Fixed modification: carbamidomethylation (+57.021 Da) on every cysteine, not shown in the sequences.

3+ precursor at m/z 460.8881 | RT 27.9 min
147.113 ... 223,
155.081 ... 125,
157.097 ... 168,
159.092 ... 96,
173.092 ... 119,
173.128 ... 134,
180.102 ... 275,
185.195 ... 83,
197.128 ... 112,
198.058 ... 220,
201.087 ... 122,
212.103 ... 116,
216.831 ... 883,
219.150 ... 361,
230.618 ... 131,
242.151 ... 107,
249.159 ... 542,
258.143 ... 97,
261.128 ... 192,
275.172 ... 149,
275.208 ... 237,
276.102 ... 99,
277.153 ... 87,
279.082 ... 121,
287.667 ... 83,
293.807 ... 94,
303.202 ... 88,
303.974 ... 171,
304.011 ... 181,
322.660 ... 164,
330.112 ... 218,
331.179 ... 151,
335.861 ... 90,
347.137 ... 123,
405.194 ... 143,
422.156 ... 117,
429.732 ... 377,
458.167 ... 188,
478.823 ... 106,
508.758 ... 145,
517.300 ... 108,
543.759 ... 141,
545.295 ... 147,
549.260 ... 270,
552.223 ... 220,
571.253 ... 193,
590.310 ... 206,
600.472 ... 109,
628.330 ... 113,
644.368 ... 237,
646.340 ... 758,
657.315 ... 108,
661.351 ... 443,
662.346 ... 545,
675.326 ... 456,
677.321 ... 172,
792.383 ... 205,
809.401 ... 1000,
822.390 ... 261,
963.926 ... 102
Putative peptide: EAM(+15.99)QLMAEADKK
Chance of being right: 99%
Bond coverage: 5 of 11
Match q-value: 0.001
From protein: Zgc:112161 (napba, Q502J1)
Residues: 9-20
Observed mass: 1379.642 Da
Residues the ladder does not order: E1-A2, M3-M6, E8-D10
Ions assigned: 661.351: y6, 275.208: y2, 147.113: y1, 330.112: b3-H2O, 590.310: y5, 571.253: b5-H2O, 458.167: b4-H2O, 331.179: y6++, 508.758: y9-NH3++, 347.137: AM(+15.99)Q internal, 201.087: b2, 173.092: a2

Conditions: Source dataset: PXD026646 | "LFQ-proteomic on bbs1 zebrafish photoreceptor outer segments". Source organism: Danio rerio. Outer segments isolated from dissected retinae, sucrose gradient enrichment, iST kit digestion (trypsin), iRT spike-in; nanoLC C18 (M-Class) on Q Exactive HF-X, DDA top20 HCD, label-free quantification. Conditions of this sample: material: photoreceptor outer segments (retina); genotype: bbs1 knockout; time: adult, 5 months; extract: sucrose gradient enriched outer segments. Digestion of the proteins employed trypsin. Fragmentation was carried out by HCD.